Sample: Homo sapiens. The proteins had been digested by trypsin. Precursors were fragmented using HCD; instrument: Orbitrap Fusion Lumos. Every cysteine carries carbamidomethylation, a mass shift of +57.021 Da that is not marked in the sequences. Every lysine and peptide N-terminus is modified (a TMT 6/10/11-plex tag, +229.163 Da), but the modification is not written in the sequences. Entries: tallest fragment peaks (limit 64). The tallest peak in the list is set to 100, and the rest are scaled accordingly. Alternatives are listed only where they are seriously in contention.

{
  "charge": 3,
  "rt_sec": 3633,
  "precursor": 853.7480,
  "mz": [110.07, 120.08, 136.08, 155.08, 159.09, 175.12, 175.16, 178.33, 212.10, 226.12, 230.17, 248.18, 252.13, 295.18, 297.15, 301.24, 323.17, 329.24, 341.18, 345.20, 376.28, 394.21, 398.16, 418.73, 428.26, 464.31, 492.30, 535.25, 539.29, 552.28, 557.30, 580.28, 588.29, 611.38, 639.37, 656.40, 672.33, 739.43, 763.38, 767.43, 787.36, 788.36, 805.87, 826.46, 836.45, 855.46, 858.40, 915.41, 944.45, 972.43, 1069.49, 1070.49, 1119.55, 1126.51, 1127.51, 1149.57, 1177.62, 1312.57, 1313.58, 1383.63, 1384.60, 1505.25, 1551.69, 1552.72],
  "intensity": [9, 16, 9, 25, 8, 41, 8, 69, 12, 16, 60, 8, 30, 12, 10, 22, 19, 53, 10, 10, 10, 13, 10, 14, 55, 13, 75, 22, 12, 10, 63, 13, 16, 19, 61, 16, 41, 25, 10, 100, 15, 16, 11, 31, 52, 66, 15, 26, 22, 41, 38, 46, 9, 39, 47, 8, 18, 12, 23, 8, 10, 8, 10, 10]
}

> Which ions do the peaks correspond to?
b4	767.43
b2	492.30
y5	557.30
b3	639.37
intact tag	230.17
y4	428.26
b1	329.24
b5-H2O	836.45
y12 M+1	1127.51
y11 M+1	1070.49
y6	672.33
y1	175.12
y10	972.43
y12	1126.51
y11	1069.49
internal-PPG	252.13
y9	915.41
a4	739.43
internal-PG	155.08
a1	301.24
y11 2+	535.25
a3	611.38
internal-PPGA	323.17
internal-PGA	226.12
imm(F)	120.08
y8	858.40
y7	787.36
a2	464.31
internal-GPG	212.10
y5-H2O	539.29
y14	1312.57
internal-PGAA	297.15
internal-PGGAD	398.16
imm(Y)	136.08

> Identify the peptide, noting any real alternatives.
VYFQSPPGAAGEGPGGADDEGPVR
Match confidence: 99%

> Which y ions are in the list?
y1, y4, y5, y6, y7, y8, y9, y10, y11, y12 and y14.

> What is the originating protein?
Protein phosphatase 1 regulatory subunit 14B (PPP1R14B, Q96C90), residues 28 to 51.

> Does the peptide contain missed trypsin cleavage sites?
It has none.

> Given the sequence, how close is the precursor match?
Theory gives m/z 853.7486; the error is then -0.7 ppm.